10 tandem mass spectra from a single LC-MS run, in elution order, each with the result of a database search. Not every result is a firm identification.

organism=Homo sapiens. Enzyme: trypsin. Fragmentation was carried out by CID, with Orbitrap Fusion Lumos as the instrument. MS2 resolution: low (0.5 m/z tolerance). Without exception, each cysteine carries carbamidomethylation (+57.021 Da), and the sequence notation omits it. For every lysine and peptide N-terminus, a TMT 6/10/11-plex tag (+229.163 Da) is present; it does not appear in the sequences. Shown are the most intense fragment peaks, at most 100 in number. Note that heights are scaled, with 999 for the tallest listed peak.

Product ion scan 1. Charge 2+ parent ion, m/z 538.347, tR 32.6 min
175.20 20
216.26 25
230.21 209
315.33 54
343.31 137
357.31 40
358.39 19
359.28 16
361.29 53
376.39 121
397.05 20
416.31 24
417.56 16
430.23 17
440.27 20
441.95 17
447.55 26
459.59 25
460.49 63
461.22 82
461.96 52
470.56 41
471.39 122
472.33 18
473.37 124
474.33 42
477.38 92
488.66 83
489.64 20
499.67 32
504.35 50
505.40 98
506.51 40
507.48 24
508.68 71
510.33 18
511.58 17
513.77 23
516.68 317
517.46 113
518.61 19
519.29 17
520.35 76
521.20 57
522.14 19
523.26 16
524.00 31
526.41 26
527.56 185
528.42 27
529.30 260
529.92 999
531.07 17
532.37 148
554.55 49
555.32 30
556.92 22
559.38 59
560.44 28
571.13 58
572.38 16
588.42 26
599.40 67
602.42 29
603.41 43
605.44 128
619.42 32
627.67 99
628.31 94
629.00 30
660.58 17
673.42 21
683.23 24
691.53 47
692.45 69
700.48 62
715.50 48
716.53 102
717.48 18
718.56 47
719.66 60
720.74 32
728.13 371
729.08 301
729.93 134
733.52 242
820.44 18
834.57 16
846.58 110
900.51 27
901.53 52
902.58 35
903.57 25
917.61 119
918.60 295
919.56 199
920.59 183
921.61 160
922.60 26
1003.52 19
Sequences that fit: no peptide assigned

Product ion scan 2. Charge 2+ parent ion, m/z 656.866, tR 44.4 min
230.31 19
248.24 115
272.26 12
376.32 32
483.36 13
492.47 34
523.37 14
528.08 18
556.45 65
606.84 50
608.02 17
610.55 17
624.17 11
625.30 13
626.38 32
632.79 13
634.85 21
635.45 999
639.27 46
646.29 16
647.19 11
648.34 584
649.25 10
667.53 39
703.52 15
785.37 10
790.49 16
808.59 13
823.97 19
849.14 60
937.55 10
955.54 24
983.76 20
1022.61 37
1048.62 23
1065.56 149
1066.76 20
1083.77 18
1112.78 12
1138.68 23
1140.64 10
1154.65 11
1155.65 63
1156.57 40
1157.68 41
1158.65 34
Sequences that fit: no peptide assigned

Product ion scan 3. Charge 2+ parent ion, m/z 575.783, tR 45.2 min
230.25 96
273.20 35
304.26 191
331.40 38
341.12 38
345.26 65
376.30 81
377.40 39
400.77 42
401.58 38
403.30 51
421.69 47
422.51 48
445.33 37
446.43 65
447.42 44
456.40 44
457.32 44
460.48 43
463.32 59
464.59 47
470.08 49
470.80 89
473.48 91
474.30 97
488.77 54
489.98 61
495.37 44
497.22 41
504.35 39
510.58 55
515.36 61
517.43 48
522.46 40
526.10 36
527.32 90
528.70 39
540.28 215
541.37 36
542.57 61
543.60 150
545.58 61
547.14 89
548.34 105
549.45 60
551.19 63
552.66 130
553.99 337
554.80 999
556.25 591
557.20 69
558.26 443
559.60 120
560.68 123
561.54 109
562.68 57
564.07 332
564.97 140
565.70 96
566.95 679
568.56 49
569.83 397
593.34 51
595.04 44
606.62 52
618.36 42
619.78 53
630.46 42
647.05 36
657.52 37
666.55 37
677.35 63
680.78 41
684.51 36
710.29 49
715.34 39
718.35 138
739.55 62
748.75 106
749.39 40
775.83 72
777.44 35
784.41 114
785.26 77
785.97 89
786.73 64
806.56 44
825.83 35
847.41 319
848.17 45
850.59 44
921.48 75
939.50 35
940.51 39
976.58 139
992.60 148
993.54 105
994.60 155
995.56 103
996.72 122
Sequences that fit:
#1 DELMEER, leaning, 75%
#2 none of these, doubtful, 25%
Assignments:
304.26 → y2
564.07 → y4
677.35 → y5
345.26 → b1
474.30 → b2
718.35 → b4
847.41 → b5
976.58 → b6
547.14 → y4-NH3
566.95 → precursor-H2O 2+
564.97 → y4 isotope

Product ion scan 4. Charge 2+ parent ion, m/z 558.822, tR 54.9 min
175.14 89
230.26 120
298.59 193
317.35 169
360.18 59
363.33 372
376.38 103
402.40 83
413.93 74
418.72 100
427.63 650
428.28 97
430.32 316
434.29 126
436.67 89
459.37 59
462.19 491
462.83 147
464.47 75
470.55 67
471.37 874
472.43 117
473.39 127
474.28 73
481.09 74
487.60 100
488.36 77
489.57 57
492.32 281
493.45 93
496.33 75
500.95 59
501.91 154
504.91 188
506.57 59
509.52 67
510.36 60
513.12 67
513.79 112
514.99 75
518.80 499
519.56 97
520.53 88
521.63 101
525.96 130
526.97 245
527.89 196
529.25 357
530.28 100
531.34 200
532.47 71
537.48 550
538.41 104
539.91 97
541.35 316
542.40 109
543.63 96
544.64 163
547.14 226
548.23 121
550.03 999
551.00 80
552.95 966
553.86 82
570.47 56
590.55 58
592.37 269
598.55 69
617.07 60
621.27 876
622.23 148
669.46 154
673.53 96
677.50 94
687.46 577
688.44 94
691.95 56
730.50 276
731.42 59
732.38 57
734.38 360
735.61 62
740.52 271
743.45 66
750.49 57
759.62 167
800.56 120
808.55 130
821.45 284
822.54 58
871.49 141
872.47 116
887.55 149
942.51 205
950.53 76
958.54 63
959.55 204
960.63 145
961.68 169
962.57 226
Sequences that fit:
#1 SLPAAAMAR, fairly confident, 90%
Residues whose order the peaks leave open: P3-A4
Assignments:
175.14 → y1
687.46 → y7
800.56 → y8
317.35 → b1
430.32 → b2
598.55 → b4
669.46 → b5
740.52 → b6
871.49 → b7
942.51 → b8
360.18 → y3-NH3
509.52 → b3-H2O
402.40 → a2
570.47 → a4
550.03 → precursor-H2O 2+
688.44 → y7 isotope

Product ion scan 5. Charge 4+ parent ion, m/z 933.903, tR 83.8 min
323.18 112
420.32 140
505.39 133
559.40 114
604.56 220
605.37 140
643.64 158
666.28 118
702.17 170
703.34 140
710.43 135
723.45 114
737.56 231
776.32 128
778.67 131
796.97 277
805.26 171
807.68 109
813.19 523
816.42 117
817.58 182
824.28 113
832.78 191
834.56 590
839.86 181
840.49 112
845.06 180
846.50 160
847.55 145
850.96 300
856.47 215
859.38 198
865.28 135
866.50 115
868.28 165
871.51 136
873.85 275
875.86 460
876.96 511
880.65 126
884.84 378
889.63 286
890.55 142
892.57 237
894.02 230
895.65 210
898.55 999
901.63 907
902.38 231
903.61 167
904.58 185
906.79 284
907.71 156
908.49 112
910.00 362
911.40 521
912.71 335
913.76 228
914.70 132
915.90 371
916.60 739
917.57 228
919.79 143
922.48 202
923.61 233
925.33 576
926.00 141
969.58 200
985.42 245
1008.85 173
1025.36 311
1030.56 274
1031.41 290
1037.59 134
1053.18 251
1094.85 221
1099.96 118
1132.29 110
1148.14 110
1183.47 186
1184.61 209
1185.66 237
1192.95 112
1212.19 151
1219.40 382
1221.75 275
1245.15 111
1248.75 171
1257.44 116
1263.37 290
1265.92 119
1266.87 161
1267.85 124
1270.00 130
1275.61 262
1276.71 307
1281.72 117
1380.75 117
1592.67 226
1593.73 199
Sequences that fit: not identified

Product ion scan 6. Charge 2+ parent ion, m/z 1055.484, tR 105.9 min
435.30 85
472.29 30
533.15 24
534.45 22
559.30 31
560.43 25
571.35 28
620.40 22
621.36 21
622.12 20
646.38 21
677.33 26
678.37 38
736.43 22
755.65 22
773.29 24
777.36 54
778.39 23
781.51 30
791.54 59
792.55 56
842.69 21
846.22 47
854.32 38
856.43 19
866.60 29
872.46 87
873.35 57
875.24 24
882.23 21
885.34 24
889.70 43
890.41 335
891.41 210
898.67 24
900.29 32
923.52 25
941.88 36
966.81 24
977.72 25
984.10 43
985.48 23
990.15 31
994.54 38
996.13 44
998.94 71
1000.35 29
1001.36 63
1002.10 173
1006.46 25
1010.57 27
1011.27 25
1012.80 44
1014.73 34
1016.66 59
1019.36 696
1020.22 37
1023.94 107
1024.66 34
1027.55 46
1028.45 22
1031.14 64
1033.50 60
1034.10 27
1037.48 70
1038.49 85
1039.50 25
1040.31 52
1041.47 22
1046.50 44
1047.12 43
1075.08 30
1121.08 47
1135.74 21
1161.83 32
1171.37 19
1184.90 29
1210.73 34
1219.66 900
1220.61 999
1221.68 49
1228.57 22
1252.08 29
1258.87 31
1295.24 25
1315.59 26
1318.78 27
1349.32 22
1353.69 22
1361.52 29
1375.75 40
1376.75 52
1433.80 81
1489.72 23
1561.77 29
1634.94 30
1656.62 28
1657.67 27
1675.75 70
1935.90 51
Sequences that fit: no reliable match

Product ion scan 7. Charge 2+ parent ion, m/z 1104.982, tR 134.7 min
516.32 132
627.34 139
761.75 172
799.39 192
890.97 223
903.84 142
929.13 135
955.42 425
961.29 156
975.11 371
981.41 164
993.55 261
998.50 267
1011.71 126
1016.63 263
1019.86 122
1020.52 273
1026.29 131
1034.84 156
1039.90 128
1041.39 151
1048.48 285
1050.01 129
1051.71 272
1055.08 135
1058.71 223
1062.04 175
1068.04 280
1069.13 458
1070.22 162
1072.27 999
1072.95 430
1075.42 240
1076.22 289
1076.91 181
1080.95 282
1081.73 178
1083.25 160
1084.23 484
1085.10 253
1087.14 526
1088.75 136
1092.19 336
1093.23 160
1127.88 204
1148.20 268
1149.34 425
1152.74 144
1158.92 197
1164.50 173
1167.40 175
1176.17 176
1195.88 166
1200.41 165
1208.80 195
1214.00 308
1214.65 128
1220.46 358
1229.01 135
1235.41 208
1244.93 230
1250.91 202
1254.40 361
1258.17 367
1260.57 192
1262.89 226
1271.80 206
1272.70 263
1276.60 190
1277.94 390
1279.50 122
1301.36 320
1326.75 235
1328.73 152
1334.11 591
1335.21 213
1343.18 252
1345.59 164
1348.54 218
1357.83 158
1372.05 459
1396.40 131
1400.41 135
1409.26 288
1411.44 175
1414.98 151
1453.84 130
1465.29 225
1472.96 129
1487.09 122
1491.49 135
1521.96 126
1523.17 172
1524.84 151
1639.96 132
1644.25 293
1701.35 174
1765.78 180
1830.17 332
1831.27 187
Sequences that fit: unassigned

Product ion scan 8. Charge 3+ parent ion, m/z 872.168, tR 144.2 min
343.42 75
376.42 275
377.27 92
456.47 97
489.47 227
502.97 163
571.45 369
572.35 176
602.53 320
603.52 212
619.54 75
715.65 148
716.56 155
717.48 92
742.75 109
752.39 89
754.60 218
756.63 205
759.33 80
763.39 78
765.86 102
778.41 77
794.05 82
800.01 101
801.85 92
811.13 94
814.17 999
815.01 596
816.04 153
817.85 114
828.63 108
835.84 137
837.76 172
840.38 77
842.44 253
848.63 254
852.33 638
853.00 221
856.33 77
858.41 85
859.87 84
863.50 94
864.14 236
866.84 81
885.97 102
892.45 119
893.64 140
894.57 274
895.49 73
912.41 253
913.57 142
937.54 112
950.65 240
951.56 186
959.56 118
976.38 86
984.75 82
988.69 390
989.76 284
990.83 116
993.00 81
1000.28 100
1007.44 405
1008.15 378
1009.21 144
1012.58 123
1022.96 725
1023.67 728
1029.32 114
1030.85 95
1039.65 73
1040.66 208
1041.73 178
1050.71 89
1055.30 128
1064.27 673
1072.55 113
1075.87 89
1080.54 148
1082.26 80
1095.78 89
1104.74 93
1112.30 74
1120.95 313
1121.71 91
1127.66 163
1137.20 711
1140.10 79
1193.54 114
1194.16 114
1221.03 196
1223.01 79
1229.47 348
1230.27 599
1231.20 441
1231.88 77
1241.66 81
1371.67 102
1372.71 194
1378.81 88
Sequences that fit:
#1 IIDLIDREQGEDCLLLLK, fairly confident, 90%
From protein: Kinetochore-associated protein 1 (KNTC1, P50748)
Protein positions: 899-916
Residues whose order the peaks leave open: L4-D6, R7-E11
Assignments:
376.42 → y1
489.47 → y2
602.53 → y3
715.65 → y4
828.63 → y5
988.69 → y6
852.33 → y12 2+
1022.96 → y15 2+
343.42 → b1
456.47 → b2
571.45 → b3
756.63 → b11 2+
814.17 → b12 2+
950.65 → b14 2+
1007.44 → b15 2+
1050.71 → b7-H2O
377.27 → y1 isotope
572.35 → b3 isotope
989.76 → y6 isotope

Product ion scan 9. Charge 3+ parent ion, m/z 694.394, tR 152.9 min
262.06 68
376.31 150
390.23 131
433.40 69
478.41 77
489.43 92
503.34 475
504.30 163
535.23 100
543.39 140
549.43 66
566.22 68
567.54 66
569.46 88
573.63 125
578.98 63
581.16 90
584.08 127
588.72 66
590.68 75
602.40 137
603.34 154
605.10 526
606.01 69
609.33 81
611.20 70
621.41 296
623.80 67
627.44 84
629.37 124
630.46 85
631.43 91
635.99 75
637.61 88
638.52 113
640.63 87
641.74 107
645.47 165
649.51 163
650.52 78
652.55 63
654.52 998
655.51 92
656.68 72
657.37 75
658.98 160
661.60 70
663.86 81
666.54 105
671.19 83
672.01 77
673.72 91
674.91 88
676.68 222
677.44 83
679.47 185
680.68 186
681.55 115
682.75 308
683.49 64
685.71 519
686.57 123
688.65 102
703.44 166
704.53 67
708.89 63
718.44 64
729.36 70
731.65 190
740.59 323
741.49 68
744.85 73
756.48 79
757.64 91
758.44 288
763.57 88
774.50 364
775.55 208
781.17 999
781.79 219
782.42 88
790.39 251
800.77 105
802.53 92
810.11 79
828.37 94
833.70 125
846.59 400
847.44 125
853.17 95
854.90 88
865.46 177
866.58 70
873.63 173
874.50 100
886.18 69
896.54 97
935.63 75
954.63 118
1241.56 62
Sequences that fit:
#1 LFDIFSQQVATVIQSR, fairly confident, 90%
From protein: Vacuolar protein sorting-associated protein 35 (VPS35, Q96QK1)
Protein positions: 324-339
Residues whose order the peaks leave open: L1-I4, S6-Q8, S15-R16
Assignments:
262.06 → y2
390.23 → y3
503.34 → y4
602.40 → y5
703.44 → y6
774.50 → y7
873.63 → y8
609.33 → y11 2+
682.75 → y12 2+
718.44 → b4
865.46 → b5
605.10 → b8 2+
654.52 → b9 2+
740.59 → b11 2+
846.59 → b13 2+
756.48 → y7-H2O
645.47 → b9-H2O 2+
781.17 → b12-H2O 2+
688.65 → precursor-H2O 3+
504.30 → y4 isotope
704.53 → y6 isotope
775.55 → y7 isotope
866.58 → b5 isotope
874.50 → y8 isotope

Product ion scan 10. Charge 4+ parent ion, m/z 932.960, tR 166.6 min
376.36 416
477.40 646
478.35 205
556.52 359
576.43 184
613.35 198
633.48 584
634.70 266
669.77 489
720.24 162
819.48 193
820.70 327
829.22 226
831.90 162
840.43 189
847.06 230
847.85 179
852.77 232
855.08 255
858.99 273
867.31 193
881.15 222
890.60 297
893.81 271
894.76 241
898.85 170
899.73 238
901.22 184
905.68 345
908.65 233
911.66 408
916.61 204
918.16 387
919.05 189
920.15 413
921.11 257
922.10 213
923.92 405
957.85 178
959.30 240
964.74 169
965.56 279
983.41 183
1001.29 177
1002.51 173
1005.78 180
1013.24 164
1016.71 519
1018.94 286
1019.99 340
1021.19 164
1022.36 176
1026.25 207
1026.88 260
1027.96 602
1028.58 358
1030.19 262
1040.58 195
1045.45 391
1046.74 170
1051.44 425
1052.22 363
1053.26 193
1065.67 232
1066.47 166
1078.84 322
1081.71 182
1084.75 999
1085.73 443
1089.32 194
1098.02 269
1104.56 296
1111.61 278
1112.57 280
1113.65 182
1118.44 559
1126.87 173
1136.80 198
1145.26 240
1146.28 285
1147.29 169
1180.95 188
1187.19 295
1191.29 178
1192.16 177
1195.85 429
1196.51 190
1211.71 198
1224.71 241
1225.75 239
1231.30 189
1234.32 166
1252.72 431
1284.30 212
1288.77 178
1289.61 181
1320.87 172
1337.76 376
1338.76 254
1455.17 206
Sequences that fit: no peptide assigned